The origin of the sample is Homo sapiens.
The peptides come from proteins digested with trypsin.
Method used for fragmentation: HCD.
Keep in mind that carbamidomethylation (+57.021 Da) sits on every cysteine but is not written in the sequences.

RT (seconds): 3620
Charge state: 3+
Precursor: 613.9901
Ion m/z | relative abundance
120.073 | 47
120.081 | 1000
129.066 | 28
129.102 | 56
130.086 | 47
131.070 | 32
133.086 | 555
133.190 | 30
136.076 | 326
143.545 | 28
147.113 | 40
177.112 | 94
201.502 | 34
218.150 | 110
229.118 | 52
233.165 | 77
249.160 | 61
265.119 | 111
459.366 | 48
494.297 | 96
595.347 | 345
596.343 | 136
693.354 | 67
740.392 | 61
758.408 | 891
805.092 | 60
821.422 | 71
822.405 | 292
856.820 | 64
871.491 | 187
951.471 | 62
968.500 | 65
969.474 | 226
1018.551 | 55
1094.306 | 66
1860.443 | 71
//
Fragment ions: 120.081 is imm. F, 129.102 is y1-H2O+, 130.086 is y1-NH3+, 136.076 is imm. Y, 147.113 is y1+, 218.150 is y2+, 265.119 is int(YT), 494.297 is y4+, 595.347 is y5+, 693.354 is b6+, 740.392 is y6-H2O+, 758.408 is y6+, 822.405 is b7+, 871.491 is y7+, 951.471 is b8-H2O+, 969.474 is b8+, 1018.551 is y8+
Match: IPFSTFQ(deam)FLYTYIAK
Probability correct: 98%
PTMs: deamidation on Q7
Theoretical neutral mass: 1838.9495 Da
Share of listed intensity explained: 71%
Source protein: Ropporin-1A (ROPN1, Q9HAT0)
Taxon: Homo sapiens
Observed mass: 1838.948 Da
Stretches of unproven order: I1-F6, Y12-I13